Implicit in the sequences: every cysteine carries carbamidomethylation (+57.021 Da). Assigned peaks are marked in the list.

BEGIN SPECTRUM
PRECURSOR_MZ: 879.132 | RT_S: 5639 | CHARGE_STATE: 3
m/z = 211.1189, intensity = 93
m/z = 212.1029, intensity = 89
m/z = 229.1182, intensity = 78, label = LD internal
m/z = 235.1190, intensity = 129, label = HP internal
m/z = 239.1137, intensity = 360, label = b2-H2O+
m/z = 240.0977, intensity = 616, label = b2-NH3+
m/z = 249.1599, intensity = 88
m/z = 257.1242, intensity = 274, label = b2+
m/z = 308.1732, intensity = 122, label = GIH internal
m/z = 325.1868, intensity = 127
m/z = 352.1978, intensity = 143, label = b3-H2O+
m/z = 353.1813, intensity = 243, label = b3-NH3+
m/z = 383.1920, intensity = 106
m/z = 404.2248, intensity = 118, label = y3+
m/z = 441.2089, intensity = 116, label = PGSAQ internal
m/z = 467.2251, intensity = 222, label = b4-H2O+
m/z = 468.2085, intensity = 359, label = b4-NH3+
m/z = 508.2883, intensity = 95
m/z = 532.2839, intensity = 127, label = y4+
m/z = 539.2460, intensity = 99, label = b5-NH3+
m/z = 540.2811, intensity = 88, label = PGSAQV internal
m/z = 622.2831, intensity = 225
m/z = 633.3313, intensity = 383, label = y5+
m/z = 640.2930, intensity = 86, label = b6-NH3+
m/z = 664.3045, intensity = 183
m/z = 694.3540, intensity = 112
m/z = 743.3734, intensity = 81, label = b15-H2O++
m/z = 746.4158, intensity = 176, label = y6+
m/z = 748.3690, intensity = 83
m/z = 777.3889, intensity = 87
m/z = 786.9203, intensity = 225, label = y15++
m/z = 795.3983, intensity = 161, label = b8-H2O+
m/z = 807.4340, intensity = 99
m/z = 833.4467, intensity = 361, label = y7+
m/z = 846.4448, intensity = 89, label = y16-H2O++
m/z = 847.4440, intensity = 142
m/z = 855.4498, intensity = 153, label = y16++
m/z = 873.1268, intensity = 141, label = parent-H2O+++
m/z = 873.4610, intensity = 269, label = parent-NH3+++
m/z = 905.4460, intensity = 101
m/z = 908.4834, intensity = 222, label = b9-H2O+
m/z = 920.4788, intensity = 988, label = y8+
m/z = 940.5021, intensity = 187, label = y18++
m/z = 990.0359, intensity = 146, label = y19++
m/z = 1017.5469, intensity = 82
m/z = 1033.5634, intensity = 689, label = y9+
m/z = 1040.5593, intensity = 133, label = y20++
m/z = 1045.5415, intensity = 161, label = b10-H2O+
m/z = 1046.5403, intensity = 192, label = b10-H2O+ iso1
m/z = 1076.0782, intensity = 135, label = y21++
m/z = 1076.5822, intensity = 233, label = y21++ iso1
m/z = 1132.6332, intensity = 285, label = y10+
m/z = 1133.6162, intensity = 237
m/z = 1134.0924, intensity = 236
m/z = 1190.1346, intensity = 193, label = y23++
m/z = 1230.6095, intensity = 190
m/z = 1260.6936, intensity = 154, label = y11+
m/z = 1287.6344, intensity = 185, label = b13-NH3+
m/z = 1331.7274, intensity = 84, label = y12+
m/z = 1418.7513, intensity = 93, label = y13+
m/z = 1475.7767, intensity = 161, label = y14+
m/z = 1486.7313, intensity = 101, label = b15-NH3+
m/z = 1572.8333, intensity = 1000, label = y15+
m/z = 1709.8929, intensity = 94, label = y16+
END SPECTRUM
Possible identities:
#1 QQLDATVGIHPGSAQVLSSLTQTQR: near certain
Elemental formula: C111H187N35O39
Theoretical neutral mass: 2634.3725 Da
Matched intensity: 82%
Cleavages seen: 19 of 24
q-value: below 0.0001
Neutral mass: 2634.374 Da
Residues whose order the peaks leave open: L3-D4, G8-I9, T23-R25
Likely co-fragmented peptide: YIYDKCPAVAAVGPVEQLPDYNR [z=3] - y5+ 664.30, y6+ 777.39, y7+ 905.45, y10+ 1230.61

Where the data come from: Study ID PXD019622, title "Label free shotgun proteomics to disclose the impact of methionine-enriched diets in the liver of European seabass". This sample is of Dicentrarchus labrax origin. Experimental condition: material: liver; time: 85 days of feeding. Proteolysis: trypsin. The data come from Q Exactive.